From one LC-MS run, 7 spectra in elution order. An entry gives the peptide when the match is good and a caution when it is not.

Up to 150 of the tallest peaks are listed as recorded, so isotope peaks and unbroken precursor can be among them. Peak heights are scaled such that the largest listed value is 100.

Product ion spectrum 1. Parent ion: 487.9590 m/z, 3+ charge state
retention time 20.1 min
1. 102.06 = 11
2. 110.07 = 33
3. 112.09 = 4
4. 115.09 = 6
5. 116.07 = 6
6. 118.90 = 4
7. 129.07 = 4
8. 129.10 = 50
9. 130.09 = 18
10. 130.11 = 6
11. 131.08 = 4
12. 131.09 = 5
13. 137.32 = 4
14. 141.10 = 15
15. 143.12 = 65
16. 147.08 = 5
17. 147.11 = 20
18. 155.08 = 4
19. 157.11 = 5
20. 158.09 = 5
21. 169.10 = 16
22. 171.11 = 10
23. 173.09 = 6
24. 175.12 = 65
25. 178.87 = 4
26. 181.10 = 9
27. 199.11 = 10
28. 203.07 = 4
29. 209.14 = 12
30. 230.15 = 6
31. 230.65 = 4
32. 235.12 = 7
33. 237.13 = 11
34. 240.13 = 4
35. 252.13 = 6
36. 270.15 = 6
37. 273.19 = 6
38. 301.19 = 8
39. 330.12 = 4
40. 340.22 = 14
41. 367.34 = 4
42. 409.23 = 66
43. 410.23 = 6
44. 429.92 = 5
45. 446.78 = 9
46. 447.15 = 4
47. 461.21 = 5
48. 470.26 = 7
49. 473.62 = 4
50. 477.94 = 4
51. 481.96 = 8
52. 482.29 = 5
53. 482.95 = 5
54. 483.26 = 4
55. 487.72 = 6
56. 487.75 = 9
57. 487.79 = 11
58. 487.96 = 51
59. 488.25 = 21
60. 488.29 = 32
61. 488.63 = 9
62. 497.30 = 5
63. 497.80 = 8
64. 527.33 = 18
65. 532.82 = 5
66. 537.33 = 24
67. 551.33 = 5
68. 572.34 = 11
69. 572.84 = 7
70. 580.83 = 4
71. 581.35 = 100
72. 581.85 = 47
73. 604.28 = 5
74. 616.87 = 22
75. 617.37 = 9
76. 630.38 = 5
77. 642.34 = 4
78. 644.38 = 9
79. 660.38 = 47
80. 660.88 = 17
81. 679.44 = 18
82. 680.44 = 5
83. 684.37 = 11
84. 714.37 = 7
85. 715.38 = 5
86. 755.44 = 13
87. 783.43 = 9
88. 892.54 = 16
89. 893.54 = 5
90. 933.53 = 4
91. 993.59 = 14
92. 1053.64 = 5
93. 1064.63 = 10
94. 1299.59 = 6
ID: K[Methyl]SAPATGGVK[Methyl]KPHR
Probability: 0.90
Alternatives: none in contention
PTMs: methylation on K1 and methylation on K10; Share of listed intensity explained: 67%; Cleavages seen: 11 of 13; Neutral mass: 1460.855 Da
Peak labels: 110.07: Imm-H | 112.09: Imm-R-NH3 | 141.10: internal-AP-CO | 155.08: internal-AT-H2O | 157.11: y1-H2O | 158.09: y1-NH3 | 169.10: internal-AP | 173.09: internal-AT | 175.12: y1 | 230.15: b2 | 235.12: internal-PH | 240.13: internal-APA | 252.13: internal-PAT-H2O | 270.15: internal-PAT | 273.19: a3 | 301.19: b3 | 340.22: y5^2+ | 409.23: y3 | 410.23: y3 iso1 | 446.78: y8^2+ | 481.96: precursor-H2O^3+ | 482.29: precursor-H2O^3+ iso1 | 483.26: internal-PATGGV | 487.96: precursor^3+ | 488.29: precursor^3+ iso1 | 488.63: precursor^3+ iso2 | 497.30: y9^2+ | 527.33: b11^2+ | 532.82: y10^2+ | 537.33: y4 | 572.34: y11-H2O^2+ | 572.84: y11-H2O^2+ iso1 | 581.35: y11^2+ | 581.85: y11^2+ iso1 | 616.87: y12^2+ | 617.37: y12^2+ iso1 | 644.38: b13^2+ | 660.38: y13^2+ | 660.88: y13^2+ iso1 | 679.44: y5 | 680.44: y5 iso1 | 684.37: b8 | 755.44: a9 | 783.43: b9 | 892.54: y8 | 893.54: y8 iso1 | 993.59: y9 | 1053.64: b11 | 1064.63: y10

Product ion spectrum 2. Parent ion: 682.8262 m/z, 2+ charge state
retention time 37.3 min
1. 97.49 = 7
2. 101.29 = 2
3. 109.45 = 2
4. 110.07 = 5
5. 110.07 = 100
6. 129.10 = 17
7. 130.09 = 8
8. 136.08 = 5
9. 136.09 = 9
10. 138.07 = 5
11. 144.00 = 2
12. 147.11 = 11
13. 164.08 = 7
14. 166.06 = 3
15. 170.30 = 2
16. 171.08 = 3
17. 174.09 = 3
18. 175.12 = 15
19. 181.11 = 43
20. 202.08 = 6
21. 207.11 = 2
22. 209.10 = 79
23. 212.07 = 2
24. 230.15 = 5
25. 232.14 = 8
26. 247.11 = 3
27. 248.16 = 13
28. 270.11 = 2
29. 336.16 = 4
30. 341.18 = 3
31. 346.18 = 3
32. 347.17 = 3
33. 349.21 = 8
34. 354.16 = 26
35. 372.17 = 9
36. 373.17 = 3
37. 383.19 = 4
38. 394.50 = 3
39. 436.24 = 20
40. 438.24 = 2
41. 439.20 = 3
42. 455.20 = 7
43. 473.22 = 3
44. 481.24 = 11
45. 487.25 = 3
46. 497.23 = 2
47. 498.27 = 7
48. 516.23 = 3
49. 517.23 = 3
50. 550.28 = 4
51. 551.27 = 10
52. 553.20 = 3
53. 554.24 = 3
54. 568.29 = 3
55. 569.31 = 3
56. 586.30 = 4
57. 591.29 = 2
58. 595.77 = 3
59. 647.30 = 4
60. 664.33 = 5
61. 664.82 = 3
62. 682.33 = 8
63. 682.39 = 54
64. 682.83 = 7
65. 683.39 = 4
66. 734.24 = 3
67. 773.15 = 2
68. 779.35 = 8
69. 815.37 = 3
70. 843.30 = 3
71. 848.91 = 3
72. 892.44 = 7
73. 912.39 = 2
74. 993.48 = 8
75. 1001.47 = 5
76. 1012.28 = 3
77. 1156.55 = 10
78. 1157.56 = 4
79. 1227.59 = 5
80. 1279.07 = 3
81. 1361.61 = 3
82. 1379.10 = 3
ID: HAYTLN[Deamidated]NNSTTK
Probability: 0.98
Alternatives: none in contention
PTMs: deamidation on N6; Share of listed intensity explained: 63%; Cleavages seen: 11 of 11; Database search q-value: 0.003; Neutral mass: 1363.638 Da
Peak labels: 110.07: Imm-H | 129.10: y1-H2O | 130.09: y1-NH3 | 136.08: Imm-Y | 147.11: y1 | 174.09: internal-NS-CO | 181.11: a2 | 202.08: internal-NS | 209.10: b2 | 230.15: y2-H2O | 248.16: y2 | 336.16: internal-AYT | 349.21: y3 | 354.16: b3-H2O | 372.17: b3 | 373.17: b3 iso1 | 436.24: y4 | 455.20: b4-H2O | 473.22: b4 | 550.28: y5 | 568.29: b5-H2O | 586.30: b5 | 647.30: y6-NH3 | 664.33: y6 | 779.35: y7 | 815.37: b7 | 892.44: y8 | 912.39: b8-NH3 | 993.48: y9 | 1156.55: y10 | 1157.56: y10 iso1 | 1227.59: y11

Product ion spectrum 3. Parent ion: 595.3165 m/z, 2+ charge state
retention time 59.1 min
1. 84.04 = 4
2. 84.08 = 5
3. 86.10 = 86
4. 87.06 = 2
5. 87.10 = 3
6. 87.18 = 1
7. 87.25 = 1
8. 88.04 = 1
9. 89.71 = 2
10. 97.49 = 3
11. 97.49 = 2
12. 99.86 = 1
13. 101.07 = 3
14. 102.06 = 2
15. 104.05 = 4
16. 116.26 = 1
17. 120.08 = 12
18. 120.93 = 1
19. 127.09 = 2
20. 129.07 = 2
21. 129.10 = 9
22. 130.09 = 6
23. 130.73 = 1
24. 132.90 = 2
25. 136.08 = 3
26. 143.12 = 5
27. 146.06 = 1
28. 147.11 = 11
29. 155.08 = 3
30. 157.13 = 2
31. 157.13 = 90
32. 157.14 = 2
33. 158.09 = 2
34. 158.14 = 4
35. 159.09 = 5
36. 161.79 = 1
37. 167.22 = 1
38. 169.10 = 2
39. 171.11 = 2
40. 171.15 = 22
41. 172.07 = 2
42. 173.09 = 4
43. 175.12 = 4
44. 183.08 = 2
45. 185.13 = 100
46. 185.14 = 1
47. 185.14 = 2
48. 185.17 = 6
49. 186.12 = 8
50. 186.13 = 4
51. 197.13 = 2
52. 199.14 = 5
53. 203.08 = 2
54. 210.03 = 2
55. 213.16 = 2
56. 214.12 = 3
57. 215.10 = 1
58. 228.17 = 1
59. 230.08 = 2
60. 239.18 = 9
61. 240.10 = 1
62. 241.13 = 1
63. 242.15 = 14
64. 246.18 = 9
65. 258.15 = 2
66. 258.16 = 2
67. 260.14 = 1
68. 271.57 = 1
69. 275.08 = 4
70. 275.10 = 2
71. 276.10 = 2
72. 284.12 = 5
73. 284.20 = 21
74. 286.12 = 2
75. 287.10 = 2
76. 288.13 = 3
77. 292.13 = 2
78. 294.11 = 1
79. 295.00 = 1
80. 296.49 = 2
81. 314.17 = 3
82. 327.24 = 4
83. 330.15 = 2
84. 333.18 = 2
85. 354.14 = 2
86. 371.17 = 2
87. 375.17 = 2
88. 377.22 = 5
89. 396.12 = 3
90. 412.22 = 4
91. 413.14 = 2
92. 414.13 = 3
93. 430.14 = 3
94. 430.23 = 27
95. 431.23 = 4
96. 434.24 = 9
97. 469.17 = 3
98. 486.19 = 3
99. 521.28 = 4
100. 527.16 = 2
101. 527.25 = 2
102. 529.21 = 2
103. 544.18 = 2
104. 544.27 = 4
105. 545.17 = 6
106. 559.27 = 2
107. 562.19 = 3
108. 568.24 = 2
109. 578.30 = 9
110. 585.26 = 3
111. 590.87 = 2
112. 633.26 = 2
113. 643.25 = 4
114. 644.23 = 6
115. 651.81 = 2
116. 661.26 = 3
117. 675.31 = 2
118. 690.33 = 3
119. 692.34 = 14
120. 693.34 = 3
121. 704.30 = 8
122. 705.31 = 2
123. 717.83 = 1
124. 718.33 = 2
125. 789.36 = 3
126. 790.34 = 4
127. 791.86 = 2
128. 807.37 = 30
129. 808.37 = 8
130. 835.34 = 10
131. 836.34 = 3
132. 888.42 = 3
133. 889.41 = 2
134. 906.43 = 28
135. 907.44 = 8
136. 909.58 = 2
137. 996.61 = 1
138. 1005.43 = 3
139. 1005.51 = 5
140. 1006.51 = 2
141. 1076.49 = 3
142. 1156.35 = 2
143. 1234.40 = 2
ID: ALVVDNGSGMVK
Probability: 0.99
Alternatives: none in contention
PTMs: none; Share of listed intensity explained: 63%; Cleavages seen: 10 of 11; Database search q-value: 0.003; Neutral mass: 1188.618 Da; Peptide ends: one end was not made by the enzyme
Peak labels: 84.08: Imm-K-NH3 | 86.10: Imm-L/I | 87.06: Imm-N | 87.10: Imm-L/I iso1 | 88.04: Imm-D | 104.05: Imm-M | 129.10: y1-H2O | 130.09: y1-NH3 | 147.11: y1 | 157.13: a2 | 158.14: a2 iso1 | 171.15: internal-VV-CO | 172.07: internal-NG | 185.13: b2 | 185.17: internal-LV-CO | 199.14: internal-VV | 213.16: internal-LV | 215.10: internal-VD | 228.17: y2-H2O | 230.08: internal-DN | 246.18: y2 | 276.10: internal-SGM | 284.20: b3 | 287.10: internal-DNG | 314.17: internal-VVD | 375.17: internal-SGMV | 377.22: y3 | 434.24: y4 | 521.28: y5 | 578.30: y6 | 675.31: y7-NH3 | 692.34: y7 | 693.34: y7 iso1 | 789.36: y8-H2O | 790.34: y8-NH3 | 807.37: y8 | 808.37: y8 iso1 | 888.42: y9-H2O | 889.41: y9-NH3 | 906.43: y9 | 907.44: y9 iso1 | 1005.51: y10 | 1006.51: y10 iso1

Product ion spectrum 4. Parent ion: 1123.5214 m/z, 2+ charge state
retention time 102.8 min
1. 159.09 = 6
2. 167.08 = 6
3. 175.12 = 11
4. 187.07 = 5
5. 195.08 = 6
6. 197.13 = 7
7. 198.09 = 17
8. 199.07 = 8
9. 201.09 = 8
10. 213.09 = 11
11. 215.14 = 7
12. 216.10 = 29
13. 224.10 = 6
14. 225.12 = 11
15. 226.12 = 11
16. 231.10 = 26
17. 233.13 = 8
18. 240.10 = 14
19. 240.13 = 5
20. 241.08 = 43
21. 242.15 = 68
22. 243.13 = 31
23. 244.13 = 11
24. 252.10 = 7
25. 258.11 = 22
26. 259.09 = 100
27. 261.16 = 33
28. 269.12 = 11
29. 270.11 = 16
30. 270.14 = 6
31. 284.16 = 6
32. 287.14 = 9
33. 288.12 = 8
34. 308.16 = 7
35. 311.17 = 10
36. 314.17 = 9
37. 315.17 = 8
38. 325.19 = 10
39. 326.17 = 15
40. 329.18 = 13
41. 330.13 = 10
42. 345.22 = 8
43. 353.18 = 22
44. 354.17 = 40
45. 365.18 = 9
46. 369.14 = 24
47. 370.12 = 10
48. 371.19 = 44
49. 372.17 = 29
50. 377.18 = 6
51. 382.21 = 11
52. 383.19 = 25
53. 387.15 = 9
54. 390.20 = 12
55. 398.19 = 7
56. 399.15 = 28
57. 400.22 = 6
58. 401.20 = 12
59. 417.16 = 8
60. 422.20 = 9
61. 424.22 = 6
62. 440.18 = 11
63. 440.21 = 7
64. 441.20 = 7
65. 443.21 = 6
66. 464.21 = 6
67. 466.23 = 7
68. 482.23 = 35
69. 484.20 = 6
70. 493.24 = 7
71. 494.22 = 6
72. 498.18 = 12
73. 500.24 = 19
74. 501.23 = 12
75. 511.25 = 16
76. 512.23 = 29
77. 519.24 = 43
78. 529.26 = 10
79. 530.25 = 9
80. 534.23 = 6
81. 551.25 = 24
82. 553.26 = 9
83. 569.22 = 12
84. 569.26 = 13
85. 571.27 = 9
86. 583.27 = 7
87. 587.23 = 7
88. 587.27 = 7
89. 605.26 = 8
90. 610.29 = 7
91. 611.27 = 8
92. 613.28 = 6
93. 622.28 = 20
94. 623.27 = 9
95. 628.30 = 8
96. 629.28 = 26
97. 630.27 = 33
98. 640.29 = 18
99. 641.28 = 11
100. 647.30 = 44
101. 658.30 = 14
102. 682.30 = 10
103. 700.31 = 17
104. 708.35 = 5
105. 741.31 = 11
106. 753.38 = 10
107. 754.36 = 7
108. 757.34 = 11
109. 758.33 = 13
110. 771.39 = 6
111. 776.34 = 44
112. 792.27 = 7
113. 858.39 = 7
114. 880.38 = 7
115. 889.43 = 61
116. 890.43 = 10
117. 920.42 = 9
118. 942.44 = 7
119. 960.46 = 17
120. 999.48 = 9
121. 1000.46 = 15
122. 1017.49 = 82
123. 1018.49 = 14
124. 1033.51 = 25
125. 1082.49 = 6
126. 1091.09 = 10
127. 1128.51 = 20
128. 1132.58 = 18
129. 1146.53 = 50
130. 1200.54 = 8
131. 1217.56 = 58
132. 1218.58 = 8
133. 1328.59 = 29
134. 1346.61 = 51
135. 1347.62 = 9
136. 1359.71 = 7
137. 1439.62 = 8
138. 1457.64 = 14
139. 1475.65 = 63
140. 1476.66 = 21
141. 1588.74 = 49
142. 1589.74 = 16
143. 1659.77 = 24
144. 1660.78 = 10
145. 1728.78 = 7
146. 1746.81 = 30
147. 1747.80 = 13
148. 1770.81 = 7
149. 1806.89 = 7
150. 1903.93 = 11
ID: EELQAALEEAEAALEQEENK at M+2
Probability: 0.90
Alternatives: none in contention
PTMs: none; Share of listed intensity explained: 32%; Cleavages seen: 11 of 19; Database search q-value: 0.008; Neutral mass: 2245.028 Da (M+2 peak)
Peak labels: 231.10: a2 | 241.08: b2-H2O | 244.13: y2-NH3 | 259.09: b2 | 261.16: y2 | 314.17: internal-ALE | 330.13: internal-EEA | 353.18: internal-ELQ-H2O | 354.17: b3-H2O | 369.14: internal-EQE-H2O | 371.19: internal-ELQ | 372.17: b3 | 387.15: internal-EQE | 390.20: y3 | 443.21: internal-ALEE | 482.23: b4-H2O | 500.24: b4 | 501.23: y4-H2O | 519.24: y4 | 553.26: b5-H2O | 571.27: b5 | 629.28: y5-H2O | 630.27: y5-NH3 | 647.30: y5 | 758.33: y6-H2O | 776.34: y6 | 889.43: y7 | 890.43: y7 iso1 | 960.46: y8

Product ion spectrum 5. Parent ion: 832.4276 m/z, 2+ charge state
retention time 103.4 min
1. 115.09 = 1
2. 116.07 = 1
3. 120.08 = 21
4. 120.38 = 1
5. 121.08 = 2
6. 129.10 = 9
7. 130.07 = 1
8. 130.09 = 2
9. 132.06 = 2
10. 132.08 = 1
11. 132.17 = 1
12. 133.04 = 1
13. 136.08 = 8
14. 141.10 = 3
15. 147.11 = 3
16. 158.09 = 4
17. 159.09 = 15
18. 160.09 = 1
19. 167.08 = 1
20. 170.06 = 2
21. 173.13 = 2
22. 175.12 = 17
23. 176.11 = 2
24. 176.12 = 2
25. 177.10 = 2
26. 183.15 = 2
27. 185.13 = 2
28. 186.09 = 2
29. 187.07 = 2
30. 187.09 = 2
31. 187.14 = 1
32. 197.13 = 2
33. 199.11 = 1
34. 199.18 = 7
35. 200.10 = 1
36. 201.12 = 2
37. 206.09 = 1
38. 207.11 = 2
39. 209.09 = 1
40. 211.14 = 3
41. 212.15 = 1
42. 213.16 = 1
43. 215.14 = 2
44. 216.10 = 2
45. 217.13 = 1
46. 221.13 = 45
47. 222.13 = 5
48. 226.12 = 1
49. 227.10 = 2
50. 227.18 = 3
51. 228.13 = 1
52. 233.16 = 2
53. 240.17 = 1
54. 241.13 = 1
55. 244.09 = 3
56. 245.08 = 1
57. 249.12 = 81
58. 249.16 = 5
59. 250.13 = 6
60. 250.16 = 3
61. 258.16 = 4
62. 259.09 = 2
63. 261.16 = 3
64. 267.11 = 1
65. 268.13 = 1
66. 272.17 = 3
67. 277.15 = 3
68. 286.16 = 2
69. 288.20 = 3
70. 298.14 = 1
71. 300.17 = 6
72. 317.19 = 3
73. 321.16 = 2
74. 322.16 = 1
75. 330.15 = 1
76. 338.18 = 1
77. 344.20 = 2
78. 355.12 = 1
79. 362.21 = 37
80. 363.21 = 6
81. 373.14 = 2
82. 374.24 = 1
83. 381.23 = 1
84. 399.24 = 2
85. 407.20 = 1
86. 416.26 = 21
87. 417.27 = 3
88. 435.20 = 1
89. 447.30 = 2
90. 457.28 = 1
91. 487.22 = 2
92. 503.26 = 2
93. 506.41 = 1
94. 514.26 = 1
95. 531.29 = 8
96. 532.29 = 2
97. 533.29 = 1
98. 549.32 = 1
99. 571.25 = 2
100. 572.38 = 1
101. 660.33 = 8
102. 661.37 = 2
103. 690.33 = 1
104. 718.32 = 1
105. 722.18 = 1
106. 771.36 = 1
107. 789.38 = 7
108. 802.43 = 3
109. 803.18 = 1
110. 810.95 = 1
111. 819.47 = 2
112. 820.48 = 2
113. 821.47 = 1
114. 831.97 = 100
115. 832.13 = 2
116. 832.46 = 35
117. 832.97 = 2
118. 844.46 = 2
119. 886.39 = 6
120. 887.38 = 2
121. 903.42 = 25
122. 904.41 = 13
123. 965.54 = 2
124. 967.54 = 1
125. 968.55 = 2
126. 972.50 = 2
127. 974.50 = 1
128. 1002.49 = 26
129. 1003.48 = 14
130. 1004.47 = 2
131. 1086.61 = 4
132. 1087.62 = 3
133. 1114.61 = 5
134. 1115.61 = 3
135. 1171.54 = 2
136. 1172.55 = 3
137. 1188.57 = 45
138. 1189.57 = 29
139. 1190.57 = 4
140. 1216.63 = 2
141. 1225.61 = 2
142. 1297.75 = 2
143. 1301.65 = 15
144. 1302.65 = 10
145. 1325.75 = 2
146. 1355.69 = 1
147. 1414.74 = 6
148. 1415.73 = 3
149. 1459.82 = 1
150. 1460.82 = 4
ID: unidentified
Neutral mass: 1662.841 Da

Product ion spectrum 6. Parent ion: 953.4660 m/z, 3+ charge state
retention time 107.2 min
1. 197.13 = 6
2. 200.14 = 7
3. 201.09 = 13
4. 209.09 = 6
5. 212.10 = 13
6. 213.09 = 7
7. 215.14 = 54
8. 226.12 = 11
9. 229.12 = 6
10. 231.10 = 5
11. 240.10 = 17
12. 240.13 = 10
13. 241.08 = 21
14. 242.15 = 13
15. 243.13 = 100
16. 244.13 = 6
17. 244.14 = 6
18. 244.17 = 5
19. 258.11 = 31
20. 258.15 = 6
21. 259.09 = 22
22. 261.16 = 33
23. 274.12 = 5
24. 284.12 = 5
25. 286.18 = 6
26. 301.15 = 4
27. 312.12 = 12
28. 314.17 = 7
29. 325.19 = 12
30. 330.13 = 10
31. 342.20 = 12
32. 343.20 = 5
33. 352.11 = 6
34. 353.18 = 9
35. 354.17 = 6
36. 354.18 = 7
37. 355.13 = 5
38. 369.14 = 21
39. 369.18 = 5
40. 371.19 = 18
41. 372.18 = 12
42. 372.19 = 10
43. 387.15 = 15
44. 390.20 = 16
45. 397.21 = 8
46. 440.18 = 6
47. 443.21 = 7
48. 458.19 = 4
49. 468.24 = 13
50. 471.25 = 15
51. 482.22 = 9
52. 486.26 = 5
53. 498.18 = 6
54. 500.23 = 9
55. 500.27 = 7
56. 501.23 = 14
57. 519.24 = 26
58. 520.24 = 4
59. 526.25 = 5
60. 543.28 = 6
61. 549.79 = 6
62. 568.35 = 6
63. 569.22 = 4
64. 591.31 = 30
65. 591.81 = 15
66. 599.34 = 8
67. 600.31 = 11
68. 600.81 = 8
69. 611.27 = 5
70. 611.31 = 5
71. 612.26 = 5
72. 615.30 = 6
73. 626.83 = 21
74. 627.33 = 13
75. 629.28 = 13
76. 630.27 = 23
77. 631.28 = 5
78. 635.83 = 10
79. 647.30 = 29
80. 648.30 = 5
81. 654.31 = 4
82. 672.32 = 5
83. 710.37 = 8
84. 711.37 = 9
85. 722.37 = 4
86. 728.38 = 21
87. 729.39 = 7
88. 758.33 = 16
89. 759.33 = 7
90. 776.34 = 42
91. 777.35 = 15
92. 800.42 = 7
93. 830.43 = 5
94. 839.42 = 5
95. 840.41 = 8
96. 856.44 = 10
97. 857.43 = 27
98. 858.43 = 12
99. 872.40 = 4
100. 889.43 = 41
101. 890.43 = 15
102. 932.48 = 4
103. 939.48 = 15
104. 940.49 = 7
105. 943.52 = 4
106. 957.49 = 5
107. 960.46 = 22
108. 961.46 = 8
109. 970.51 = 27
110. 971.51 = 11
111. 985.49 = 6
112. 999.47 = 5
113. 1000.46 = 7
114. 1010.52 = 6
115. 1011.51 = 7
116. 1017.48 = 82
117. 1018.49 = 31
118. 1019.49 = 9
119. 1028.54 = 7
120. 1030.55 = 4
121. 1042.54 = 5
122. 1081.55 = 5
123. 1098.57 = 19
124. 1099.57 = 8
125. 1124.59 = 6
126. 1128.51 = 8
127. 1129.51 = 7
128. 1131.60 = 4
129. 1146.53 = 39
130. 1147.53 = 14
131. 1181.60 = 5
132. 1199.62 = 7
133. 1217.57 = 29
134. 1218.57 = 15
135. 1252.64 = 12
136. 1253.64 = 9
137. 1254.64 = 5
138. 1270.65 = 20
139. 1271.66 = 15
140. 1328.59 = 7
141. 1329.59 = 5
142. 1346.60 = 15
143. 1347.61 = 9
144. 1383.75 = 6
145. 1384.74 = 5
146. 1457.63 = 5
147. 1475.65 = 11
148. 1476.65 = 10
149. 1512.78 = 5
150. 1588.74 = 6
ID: LELEKEELQ[Deamidated]AALEEAEAALEQEENK at M+1
Probability: 0.75
Alternatives: LELEKEELQAALEEAEAALEQEENK at M+2 (0.10)
Neutral mass: 2857.376 Da (M+1 peak)
Peak labels (best match): 215.14: a2 | 243.13: b2 | 244.13: y2-NH3 | 244.14: b2 iso1 | 261.16: y2 | 312.12: internal-EEA-H2O | 314.17: internal-LQ[Deamidated]A | 330.13: internal-EEA | 353.18: internal-LEQ-H2O | 354.17: internal-ELE-H2O | 369.14: internal-EQE-H2O | 371.19: internal-LEQ | 372.18: internal-ELE | 372.19: y3-H2O | 387.15: internal-EQE | 390.20: y3 | 443.21: internal-ELQ[Deamidated]A | 500.23: internal-LEQE | 500.27: internal-ELEK | 501.23: y4-H2O | 519.24: y4 | 520.24: y4 iso1 | 630.27: y5-NH3 | 631.28: y5-NH3 iso1 | 647.30: y5 | 648.30: y5 iso1 | 758.33: y6-H2O | 776.34: y6 | 777.35: y6 iso1 | 872.40: y7-NH3 | 889.43: y7 | 890.43: y7 iso1 | 960.46: y8 | 961.46: y8 iso1

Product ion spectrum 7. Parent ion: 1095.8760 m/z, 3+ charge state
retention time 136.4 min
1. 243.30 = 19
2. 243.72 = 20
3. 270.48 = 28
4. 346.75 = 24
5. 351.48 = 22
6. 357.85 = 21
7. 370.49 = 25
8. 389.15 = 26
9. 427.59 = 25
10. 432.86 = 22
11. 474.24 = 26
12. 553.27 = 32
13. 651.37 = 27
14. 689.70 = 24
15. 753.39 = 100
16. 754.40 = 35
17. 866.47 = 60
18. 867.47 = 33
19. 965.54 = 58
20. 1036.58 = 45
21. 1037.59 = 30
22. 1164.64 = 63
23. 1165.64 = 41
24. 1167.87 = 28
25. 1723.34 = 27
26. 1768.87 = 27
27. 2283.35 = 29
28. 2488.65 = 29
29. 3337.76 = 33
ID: MTQIM[Oxidation]FESFNMPAMYVAIQAVLSLYASGR
Probability: 0.80
Alternatives: MTQIMFETFSC[Carbamidomethyl]PAMYVAIQAVLSLYASGR (0.10)
Neutral mass: 3284.606 Da
Peak labels (best match): 474.24: b4 | 553.27: y5 | 753.39: y7 | 754.40: y7 iso1 | 866.47: y8 | 867.47: y8 iso1 | 965.54: y9 | 1036.58: y10 | 1037.59: y10 iso1 | 1164.64: y11 | 1165.64: y11 iso1

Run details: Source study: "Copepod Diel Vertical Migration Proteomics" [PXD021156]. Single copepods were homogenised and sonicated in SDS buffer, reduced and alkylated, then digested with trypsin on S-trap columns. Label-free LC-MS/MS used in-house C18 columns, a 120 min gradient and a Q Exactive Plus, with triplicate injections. Sample details: organism: Pleuromamma xiphias; material: whole body (single copepod); setting: open ocean, subtropical Atlantic, plankton tow. The digest was prepared with trypsin. Tandem mass spectra were obtained by HCD.